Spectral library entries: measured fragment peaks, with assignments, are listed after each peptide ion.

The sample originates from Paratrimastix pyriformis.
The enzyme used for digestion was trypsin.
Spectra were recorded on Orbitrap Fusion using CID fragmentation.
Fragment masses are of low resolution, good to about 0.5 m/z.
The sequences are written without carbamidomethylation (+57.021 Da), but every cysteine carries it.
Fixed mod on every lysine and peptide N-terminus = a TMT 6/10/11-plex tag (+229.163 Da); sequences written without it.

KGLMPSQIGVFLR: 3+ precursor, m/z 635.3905
<230.25, 0.048>;
<271.23, 0.032> y2-NH3;
<280.11, 0.052>;
<294.26, 0.042> b1²⁺;
<308.68, 0.050>;
<313.21, 0.026>;
<322.72, 0.163> b2²⁺;
<365.25, 0.554>;
<365.94, 0.065>;
<378.62, 0.046>;
<379.33, 0.790> b3²⁺;
<398.63, 0.026>;
<407.77, 0.031>;
<418.14, 0.062>;
<422.78, 0.033>;
<430.81, 0.443>;
<431.52, 0.040>;
<435.31, 0.048> y3;
<444.84, 1.000> b4²⁺;
<493.34, 0.029> b5²⁺;
<508.85, 0.134> y9²⁺;
<522.93, 0.035>;
<534.30, 0.036> y4;
<536.81, 0.169> b6²⁺;
<545.40, 0.063>;
<574.33, 0.066>;
<575.30, 0.032>;
<578.02, 0.037>;
<586.96, 0.213>;
<591.54, 0.491> y5;
<600.80, 0.477> b7²⁺;
<602.26, 0.035>;
<621.36, 0.050>;
<622.56, 0.065>;
<623.53, 0.032>;
<625.36, 0.028>;
<629.43, 0.204> parent-H2O³⁺;
<643.44, 0.043>;
<657.42, 0.207> b8²⁺;
<685.95, 0.561> b9²⁺;
<704.39, 0.209> y6;
<705.38, 0.027> y6+i;
<721.48, 0.078>;
<729.38, 0.040>;
<735.42, 0.646> b10²⁺;
<757.50, 0.120> b3;
<794.78, 0.044>;
<809.03, 0.355> b11²⁺;
<815.37, 0.028>;
<832.70, 0.108> y7;
<838.00, 0.099>;
<860.53, 0.037>;
<865.46, 0.129> b12²⁺;
<866.62, 0.066>;
<873.79, 0.392>;
<874.79, 0.372>;
<875.62, 0.964>;
<888.76, 0.348> b4;
<919.56, 0.130> y8;
<1016.61, 0.783> y9;
<1017.86, 0.194>;
<1147.69, 0.144> y10;
<1148.63, 0.044> y10+i;
<1317.77, 0.055> y12
Posterior probability: 99%

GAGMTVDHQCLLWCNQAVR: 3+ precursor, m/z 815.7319
<393.46, 0.097>;
<464.25, 0.107>;
<473.40, 0.119> y4;
<507.83, 0.080>;
<563.69, 0.211> b9²⁺;
<579.24, 0.710>;
<587.53, 0.087>;
<598.62, 0.075>;
<634.29, 0.085>;
<635.85, 0.097>;
<641.07, 0.093>;
<643.65, 0.187> b10²⁺;
<644.43, 0.078>;
<650.14, 0.141>;
<657.29, 0.288>;
<658.17, 0.149>;
<666.48, 0.120>;
<686.19, 0.101>;
<687.06, 0.083>;
<700.31, 0.354> b11²⁺;
<715.40, 0.188>;
<718.84, 0.108>;
<719.59, 0.078>;
<730.73, 0.143>;
<742.00, 0.097>;
<742.81, 0.113>;
<747.22, 0.163> y6;
<748.36, 0.293>;
<751.34, 1.000>;
<752.72, 0.075>;
<756.82, 0.464> b12²⁺;
<761.33, 0.075>;
<762.13, 0.082>;
<763.07, 0.083>;
<766.37, 0.121>;
<772.37, 0.150>;
<783.86, 0.326>;
<786.29, 0.079>;
<788.48, 0.093>;
<789.15, 0.099>;
<792.80, 0.197> y12²⁺;
<794.61, 0.308>;
<795.91, 0.089>;
<797.28, 0.419>;
<798.38, 0.174>;
<799.50, 0.207>;
<800.65, 0.249>;
<804.26, 0.142>;
<806.79, 0.194>;
<826.47, 0.105>;
<861.32, 0.289> b7;
<890.60, 0.078>;
<915.40, 0.157> y7-H2O;
<933.42, 0.451> y7;
<942.39, 0.094>;
<965.46, 0.106>;
<973.89, 0.142>;
<998.57, 0.169> b8;
<1046.50, 0.148> y8;
<1071.93, 0.102>;
<1135.59, 0.100>;
<1143.95, 0.079>;
<1144.63, 0.090>;
<1319.66, 0.213> y10
Posterior probability: 99%